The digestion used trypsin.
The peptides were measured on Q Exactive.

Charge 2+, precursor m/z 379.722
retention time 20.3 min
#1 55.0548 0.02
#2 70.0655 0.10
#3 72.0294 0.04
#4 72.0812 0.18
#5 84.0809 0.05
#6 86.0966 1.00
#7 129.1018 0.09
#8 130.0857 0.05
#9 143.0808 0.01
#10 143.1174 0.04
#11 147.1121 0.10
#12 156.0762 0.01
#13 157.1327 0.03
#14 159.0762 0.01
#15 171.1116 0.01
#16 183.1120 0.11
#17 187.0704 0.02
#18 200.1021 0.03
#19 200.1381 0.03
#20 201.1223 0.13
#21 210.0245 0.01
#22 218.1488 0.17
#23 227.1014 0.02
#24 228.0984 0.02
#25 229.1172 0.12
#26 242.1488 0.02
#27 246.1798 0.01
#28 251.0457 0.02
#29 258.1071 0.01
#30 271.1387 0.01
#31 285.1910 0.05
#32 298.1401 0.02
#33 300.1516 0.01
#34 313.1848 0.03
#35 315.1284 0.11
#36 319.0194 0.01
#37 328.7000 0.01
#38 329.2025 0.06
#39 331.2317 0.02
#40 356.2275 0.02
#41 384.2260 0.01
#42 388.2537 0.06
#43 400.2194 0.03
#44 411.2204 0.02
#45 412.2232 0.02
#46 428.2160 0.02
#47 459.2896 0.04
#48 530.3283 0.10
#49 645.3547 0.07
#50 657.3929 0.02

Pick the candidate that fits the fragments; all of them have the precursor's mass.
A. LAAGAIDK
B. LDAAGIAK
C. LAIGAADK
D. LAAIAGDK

B = LDAAGIAK. b and y ions matched in the spectrum: 4 for A, 10 for B, 2 for C and 2 for D.

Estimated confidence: 99%
Annotation:
86.10	immonium L/I
218.15	y2
201.12	a2
229.12	b2
315.13	internal DAAG
530.33	y6
147.11	y1
129.10	y1-H2O
645.35	y7
388.25	y4
130.09	y1-NH3
84.08	immonium K-NH3
459.29	y5
143.12	internal GI-CO
200.10	internal AAG
313.18	internal AAGI
200.14	y2-H2O
400.22	a5
242.15	internal AGI
187.07	internal DA
428.22	b5
331.23	y3
171.11	internal GI
258.11	internal DAA
159.08	internal DA-CO
300.15	b3
143.08	internal AA